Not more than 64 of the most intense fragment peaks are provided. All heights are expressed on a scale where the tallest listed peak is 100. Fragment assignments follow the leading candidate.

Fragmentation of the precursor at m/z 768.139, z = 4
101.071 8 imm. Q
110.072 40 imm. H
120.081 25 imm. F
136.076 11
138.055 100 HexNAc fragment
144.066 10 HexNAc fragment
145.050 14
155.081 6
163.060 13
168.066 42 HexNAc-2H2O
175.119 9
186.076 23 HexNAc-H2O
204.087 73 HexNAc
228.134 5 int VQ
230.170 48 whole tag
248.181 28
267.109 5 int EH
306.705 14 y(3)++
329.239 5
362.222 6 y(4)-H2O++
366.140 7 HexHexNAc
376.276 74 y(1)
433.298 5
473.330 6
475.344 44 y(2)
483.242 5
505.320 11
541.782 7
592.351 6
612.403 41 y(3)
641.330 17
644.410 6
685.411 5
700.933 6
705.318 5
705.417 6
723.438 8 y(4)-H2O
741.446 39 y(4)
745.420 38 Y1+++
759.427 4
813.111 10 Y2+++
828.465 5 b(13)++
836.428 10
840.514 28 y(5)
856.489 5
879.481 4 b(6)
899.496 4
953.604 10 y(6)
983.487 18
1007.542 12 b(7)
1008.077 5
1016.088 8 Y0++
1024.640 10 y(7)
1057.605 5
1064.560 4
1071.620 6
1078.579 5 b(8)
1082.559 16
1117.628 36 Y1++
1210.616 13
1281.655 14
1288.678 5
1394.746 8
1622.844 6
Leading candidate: [+229.1629]-TN[+1038.3751]STFVQALVEHVK[+229.1629] 90%
Modifications: a TMT 6/10/11-plex tag on the N-terminus, an N-glycan of composition HexNAc2Hex3Fuc1 on N2 and a TMT 6/10/11-plex tag on K14 | Molecular formula: C126[13C]8H219N23[15N]2O55 | Matched intensity: 72% | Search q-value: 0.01 | Precursor neutral mass: 3068.527 Da

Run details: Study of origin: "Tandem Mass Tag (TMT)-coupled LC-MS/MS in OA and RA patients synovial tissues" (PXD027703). Species: Homo sapiens. Sample conditions: run type: fraction series; material: synovial tissue; mixed groups: rheumatoid arthritis pools and osteoarthritis pools; extract: high pH reversed-phase peptide fraction. Enzyme used for proteolysis: trypsin. Setup: Q Exactive, HCD.